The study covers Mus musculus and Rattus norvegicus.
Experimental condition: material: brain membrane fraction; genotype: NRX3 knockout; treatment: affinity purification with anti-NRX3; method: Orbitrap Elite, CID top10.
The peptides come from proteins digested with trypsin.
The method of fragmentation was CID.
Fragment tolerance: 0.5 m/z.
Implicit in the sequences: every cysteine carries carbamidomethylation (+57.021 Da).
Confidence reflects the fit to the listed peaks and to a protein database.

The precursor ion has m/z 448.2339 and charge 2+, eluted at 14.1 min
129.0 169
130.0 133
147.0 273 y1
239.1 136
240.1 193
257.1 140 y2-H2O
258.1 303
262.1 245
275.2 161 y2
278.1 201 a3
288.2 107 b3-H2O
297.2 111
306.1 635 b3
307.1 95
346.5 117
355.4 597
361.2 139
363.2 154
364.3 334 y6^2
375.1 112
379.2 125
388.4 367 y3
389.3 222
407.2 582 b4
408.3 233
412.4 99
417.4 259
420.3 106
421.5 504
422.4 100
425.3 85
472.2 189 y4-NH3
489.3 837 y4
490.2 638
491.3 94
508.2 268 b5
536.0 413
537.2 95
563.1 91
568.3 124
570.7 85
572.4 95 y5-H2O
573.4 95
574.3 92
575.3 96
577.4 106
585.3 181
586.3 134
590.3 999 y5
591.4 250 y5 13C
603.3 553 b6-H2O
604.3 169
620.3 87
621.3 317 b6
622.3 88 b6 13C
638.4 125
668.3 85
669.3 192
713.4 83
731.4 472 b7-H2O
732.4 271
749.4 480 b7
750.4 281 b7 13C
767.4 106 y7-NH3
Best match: [Gln->pyro-Glu]-QGHTTLQK
Match confidence: confident, 99%
Not ruled out: nothing close
Modified residues: cyclisation to pyroglutamate on the N-terminus
Formula: C38H62N12O13
Calculated mass: 894.4559 Da
Mass error: -3.0 ppm
Matched intensity: 51%
Bonds covered: 6 of 7
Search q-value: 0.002
From protein: BTB/POZ domain-containing protein 8 (Btbd8, D3YUB6)
Location: 888-895
Organism: Mus musculus
Neutral mass: 894.453 Da
Stretches of unproven order: Q1-G2